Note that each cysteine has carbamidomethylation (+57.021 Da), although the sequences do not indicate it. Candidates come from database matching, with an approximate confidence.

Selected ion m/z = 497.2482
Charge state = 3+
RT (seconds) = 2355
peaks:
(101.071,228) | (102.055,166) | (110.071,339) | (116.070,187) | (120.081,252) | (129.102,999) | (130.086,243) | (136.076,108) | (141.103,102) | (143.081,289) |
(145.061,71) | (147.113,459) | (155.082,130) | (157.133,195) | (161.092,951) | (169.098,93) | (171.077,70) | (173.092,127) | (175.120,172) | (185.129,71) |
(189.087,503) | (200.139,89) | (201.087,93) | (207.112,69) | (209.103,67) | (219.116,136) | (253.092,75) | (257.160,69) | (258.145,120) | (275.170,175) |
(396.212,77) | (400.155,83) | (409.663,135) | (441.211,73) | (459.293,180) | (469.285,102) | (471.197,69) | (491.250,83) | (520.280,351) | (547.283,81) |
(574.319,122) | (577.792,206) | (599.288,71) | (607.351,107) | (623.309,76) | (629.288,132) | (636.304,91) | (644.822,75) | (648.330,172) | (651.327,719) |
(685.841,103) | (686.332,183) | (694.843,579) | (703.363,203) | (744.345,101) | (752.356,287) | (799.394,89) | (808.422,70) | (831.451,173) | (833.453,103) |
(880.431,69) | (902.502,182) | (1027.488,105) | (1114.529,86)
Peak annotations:
147.11,y1
275.17,y2
459.29,y4
574.32,y5
703.36,y6
831.45,y7
902.50,y8
520.28,y9++
577.79,y10++
651.33,y11++
694.84,y12++
189.09,b2
129.10,y1-H2O
130.09,y1-NH3
257.16,y2-H2O
258.15,y2-NH3
686.33,y6-NH3
685.84,y12-H2O++
171.08,b2-H2O
161.09,a2
491.25,precursor-H2O+++
157.13,internal AL-CO
185.13,internal AL
200.14,internal AK
209.10,internal HA
253.09,internal DH
471.20,internal FDHA
101.07,immonium Q
102.06,immonium E
110.07,immonium H
120.08,immonium F
Possible sequences:
1. TSFDHAKEDALQK (prob. 99%)
Formula: C64H100N18O23; Monoisotopic mass: 1488.7209 Da; Error: +1.3 ppm; Intensity explained: 69%; Bonds covered: 11 of 12; Protein: DUF1269 domain-containing protein (pRL100022, Q1M8A5); Taxon: Rhizobium johnstonii; Observed mass: 1488.723 Da; Residues whose order the peaks leave open: A10-L11

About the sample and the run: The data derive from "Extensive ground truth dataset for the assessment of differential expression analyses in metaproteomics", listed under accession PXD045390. Peptides were produced with trypsin as the protease. The measurements used Orbitrap Exploris 480 as the mass spectrometer and HCD for fragmentation.